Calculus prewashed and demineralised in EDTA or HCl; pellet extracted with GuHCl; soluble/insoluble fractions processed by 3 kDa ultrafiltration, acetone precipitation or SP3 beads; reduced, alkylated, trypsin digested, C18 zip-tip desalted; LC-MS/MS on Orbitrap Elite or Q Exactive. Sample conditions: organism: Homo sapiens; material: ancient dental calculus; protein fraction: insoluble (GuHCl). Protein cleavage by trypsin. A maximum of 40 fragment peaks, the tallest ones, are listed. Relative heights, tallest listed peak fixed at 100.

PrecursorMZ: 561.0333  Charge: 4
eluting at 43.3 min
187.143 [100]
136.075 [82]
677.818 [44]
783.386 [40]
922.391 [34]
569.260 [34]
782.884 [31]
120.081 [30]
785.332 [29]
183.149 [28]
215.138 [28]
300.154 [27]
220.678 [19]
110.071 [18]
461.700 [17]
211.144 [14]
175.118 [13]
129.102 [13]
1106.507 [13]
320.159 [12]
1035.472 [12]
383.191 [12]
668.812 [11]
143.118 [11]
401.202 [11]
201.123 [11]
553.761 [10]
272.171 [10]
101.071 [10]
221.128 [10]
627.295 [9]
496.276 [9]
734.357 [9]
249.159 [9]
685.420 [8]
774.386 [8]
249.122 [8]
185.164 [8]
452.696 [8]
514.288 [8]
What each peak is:
y1 175.118
y2 272.171
y4 569.260
y6 785.332
y7 922.391
y7^2 461.700
y8 1035.472
y9 1106.507
y9^2 553.761
y10^2 627.295
y11^2 677.818
y12^2 734.357
y13^2 782.884
b2 215.138
b4 401.202
b5 514.288
y7-18^2 452.696
y11-18^2 668.812
b4-18 383.191
b5-18 496.276
a2 187.143
int PI-28 183.149
int PI 211.144
int TF-28 221.128
int TF 249.122
int IAD 300.154
int TFA 320.159
Imm-H 110.071
Imm-F 120.081
Imm-Y 136.075
y13^2 M+1 783.386
Peptide call: TIADLYPITFALHTDHC[Carbamidomethyl]PR
Reliability: confident, 99%
Chemical formula: C101H153N27O29S; Theoretical neutral mass: 2240.1048 Da; Precursor error: -0.3 ppm; Intensity explained: 88%; Specificity: one end was not made by the enzyme; Residues whose order the peaks leave open: T1-I2, A3-D4, T14-D15, H16-C17